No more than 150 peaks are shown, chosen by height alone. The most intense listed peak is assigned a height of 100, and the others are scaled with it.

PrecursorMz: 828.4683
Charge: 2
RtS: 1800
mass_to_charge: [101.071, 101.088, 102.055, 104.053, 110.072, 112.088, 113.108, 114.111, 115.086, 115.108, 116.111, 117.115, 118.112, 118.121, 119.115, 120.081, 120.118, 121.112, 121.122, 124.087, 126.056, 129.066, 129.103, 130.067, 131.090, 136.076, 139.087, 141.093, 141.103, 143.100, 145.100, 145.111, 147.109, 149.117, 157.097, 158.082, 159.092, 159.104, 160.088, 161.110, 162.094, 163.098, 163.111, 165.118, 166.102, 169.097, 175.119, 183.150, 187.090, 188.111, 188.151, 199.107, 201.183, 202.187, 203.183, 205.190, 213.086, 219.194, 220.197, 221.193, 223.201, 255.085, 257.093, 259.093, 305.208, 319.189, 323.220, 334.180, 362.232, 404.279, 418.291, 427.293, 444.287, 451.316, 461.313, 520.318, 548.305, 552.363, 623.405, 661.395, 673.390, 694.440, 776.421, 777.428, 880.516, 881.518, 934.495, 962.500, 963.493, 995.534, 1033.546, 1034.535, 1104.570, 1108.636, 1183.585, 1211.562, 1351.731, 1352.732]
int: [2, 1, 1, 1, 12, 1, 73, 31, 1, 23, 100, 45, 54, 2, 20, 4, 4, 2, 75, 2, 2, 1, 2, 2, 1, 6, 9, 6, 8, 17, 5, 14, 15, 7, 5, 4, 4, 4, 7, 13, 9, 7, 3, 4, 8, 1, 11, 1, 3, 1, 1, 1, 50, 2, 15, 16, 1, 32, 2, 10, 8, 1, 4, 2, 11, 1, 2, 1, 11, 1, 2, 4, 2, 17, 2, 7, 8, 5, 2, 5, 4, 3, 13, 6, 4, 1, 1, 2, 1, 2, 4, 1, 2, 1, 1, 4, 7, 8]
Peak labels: y1+ 451.316, y2+ 552.363, y3+ 623.405, y4+ 694.440, y5+ 880.516, y6+ 995.534, y7+ 1108.636, b1+ 362.232, b2+ 548.305, b3+ 661.395, b4+ 776.421, b5+ 962.500, b6+ 1033.546, b7+ 1104.570, a2+ 520.318, imm. W 159.092, tag reporter 113.108, tag reporter 114.111, tag reporter 115.108, tag reporter 116.111, tag reporter 117.115, tag reporter 118.112, tag reporter 118.121, tag reporter 119.115, tag reporter 120.118, tag reporter 121.112, tag reporter 121.122, b4+ isotope 777.428, y5+ isotope 881.518
First choice: (+304.21)-GWIDWAATK(+304.21) (0.99)
Modifications: an iTRAQ 8-plex tag on the N-terminus and an iTRAQ 8-plex tag on K9 | Molecular formula: C64[13C]14H118N18[15N]2O19 | Monoisotopic mass: 1654.9293 Da | Mass error: -4.3 ppm | Intensity explained: 57% | Backbone bonds with an ion: 8 of 8 | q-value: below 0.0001 | Residues the ladder does not order: none

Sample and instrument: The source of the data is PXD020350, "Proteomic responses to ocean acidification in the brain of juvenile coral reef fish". Species sampled: Acanthochromis polyacanthus. Sample conditions: material: whole brain; time: juvenile, 5 weeks old; extract: protein, tryptic peptides, SCX fractionated; mixed channels: control and elevated CO2 (short-term, long-term, inter-generational) for sensitive and tolerant parental phenotypes. For digestion, trypsin was used. Tandem mass spectra were obtained on Q Exactive HF.